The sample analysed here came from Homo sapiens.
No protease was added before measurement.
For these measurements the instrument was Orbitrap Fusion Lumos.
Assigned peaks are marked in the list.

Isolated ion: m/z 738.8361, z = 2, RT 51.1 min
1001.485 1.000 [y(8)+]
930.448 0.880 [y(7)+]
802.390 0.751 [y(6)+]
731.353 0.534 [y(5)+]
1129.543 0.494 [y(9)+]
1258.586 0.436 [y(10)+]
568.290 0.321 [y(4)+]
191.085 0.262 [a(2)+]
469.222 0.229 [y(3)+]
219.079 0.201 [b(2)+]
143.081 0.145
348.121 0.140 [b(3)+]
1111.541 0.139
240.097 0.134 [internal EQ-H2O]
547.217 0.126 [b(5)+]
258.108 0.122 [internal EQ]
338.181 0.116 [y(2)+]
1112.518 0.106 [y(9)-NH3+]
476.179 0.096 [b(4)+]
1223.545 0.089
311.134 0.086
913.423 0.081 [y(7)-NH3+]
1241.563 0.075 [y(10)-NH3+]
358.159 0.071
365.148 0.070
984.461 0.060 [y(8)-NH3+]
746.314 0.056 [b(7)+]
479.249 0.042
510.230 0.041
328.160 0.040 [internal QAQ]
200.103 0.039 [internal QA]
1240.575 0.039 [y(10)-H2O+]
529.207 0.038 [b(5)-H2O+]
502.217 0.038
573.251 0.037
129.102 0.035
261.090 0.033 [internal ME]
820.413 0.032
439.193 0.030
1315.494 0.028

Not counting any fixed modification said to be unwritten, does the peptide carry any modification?
No modifications to list.

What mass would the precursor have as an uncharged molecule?
1475.658 Da, the result of (m/z minus 1.00728) times 2.

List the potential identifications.
SMEQAQAYVMRY (confidence 99%)

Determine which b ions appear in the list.
b2, b3, b4, b5 and b7.

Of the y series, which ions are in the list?
y2, y3, y4, y5, y6, y7, y8, y9 and y10.

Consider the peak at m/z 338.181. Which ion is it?
The peak at m/z 338.181 is assigned to y(2)+, which represents the last 2 residues (RY), charge 1+.

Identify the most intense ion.
m/z 1001.485 is identified as y(8)+, representing the last 8 residues (AQAYVMRY), charge 1+.